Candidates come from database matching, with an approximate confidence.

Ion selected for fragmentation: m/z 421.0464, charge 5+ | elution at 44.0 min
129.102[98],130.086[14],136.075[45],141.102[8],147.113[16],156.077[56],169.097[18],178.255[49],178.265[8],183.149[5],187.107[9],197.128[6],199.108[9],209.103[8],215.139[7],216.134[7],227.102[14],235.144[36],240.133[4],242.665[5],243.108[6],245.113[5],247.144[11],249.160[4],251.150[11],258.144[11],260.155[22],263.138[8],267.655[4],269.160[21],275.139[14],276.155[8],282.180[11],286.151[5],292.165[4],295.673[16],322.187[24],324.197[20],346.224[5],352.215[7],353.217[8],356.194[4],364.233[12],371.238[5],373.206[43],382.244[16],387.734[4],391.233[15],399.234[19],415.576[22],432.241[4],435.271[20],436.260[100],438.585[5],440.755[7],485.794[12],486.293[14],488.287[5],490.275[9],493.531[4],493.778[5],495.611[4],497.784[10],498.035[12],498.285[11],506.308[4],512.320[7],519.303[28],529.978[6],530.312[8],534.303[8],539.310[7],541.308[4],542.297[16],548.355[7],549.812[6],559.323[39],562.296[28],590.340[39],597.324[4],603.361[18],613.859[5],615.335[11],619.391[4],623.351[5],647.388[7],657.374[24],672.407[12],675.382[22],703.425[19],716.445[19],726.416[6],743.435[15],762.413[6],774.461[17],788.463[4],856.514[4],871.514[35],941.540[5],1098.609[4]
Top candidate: LERLYLSKNQLKELPEK [99%]
Modifications: none | Elemental formula: C95H161N25O28 | Explained intensity: 34% | Bond coverage: 14 of 16 | Protein's organism: Homo sapiens
Peak labels: [(129.102, "y1-H2O"), (130.086, "y1-NH3"), (136.075, "Imm-Y"), (147.113, "y1"), (187.107, "y3++"), (215.139, "a2"), (258.144, "y2-H2O"), (276.155, "y2"), (356.194, "int. NQL"), (371.238, "a3"), (373.206, "y3"), (399.234, "b3"), (438.585, "y11+++"), (486.293, "y4"), (512.320, "b4"), (539.310, "b13+++"), (549.812, "y9++"), (559.323, "b9++"), (562.296, "int. ERLY"), (597.324, "y5-H2O"), (613.859, "y10++"), (615.335, "y5"), (623.351, "b10++"), (647.388, "a5"), (657.374, "y11++"), (675.382, "b5"), (743.435, "y6"), (788.463, "b6"), (856.514, "y7"), (1098.609, "y9")]

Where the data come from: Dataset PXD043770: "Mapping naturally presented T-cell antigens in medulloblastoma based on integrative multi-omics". In terms of species, the sample is from Homo sapiens. Immunopeptidomics atlas of medulloblastoma: HLA class I and class II peptides were immunoprecipitated from tumors of patients and sequenced by LC-MS/MS to find tumor-associated antigens, compared against a benign immunopeptidome database and integrated with transcriptomic and epigenetic data. Each tumor gives HLA class I and, for some, class II eluates, often with repeated injections. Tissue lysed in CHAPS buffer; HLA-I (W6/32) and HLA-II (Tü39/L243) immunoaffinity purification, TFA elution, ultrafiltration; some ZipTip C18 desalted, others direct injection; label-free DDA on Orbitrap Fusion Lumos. Sample details: material: brain tumor tissue; clinical group: medulloblastoma; extract: HLA class II immunoprecipitation (Tü39 and L243). Prep note: protease digestion skipped. Instrument = Orbitrap Fusion Lumos; fragmentation = HCD.